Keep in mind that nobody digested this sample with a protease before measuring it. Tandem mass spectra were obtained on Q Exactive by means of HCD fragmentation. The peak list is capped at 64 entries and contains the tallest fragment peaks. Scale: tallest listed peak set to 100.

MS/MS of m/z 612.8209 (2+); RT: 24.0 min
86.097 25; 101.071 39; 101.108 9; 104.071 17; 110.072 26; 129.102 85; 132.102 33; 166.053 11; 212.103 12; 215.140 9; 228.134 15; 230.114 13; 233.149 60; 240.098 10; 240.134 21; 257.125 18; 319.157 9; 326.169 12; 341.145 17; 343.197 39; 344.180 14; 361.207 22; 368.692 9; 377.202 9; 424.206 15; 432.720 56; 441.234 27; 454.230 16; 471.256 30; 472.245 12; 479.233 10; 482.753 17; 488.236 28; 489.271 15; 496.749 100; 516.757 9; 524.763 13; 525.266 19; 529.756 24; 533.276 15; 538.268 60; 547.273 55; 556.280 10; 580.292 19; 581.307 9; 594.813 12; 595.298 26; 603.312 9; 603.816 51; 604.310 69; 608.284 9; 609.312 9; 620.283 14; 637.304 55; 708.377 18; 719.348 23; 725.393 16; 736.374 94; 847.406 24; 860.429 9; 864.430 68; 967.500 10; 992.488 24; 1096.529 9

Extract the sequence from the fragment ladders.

The 2+ precursor at m/z 612.8209 corresponds to a neutral mass of 1223.627 Da.

y ions: C-terminus first, starting mass water plus a proton (19.018):
y1 132.102: +113.084 = L/I
y2 233.149: +101.047 = T
y3 361.207: +128.058 = Q
y4 489.271: +128.064 = Q
y6 725.393: +236.122 = a gap that could be H + V
y8 967.500: +242.107 = a gap that could be E + L/I, or N + Q
y9 1096.529: +129.029 = E
Subtracting the last y ion from MH+: 128.11 = K

b ions: N-terminus first, starting mass one proton (1.007):
b(n) 637.304: +636.297 = a stretch that the mass alone does not identify
b(n) 736.374: +99.070 = V
b(n) 864.430: +128.056 = Q
b(n) 992.488: +128.058 = Q
(MH+ - H2O) less the final b ion: 214.14 = a gap that could be L/I + T

The complement of y 725.393 lies 137.06 from b 637.304: H

These singly charged ions give only part of the sequence: KE[242.107]HVQQTL. I and L are not distinguished.

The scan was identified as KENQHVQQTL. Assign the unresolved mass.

NQ weighs 242.102, for the gap of 242.107.
Total: 1223.626 Da calculated, 1223.627 Da from the precursor.

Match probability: 0.99
Labelled peaks: 496.749 is b8++, 736.374 is b6+, 604.310 is precursor-NH3++, 864.430 is b7+, 233.149 is y2+, 538.268 is b9-H2O++, 432.720 is b7++, 547.273 is b9++, 637.304 is b5+, 603.816 is precursor-H2O++, 101.071 is imm(Q), 343.197 is y3-H2O+, 132.102 is y1+, 471.256 is y4-H2O+, 488.236 is b8-NH3++, 110.072 is imm(H), 86.097 is imm(L/I), 992.488 is b8+, 847.406 is b7-NH3+, 719.348 is b6-NH3+, 361.207 is y3+, 240.134 is b2-H2O+, 708.377 is y6-NH3+, 257.125 is int QQ, 725.393 is y6+, 228.134 is int VQ, 424.206 is b7-NH3++, 489.271 is y4+, 344.180 is y3-NH3+, 620.283 is b5-NH3+, 230.114 is int QT, 212.103 is int QT-H2O, 472.245 is y4-NH3+, 967.500 is y8+, 479.233 is int NQHV, 1096.529 is y9+, 609.312 is a5+, 101.108 is a1+, 215.140 is y2-H2O+, 368.692 is b6++, 319.157 is b5++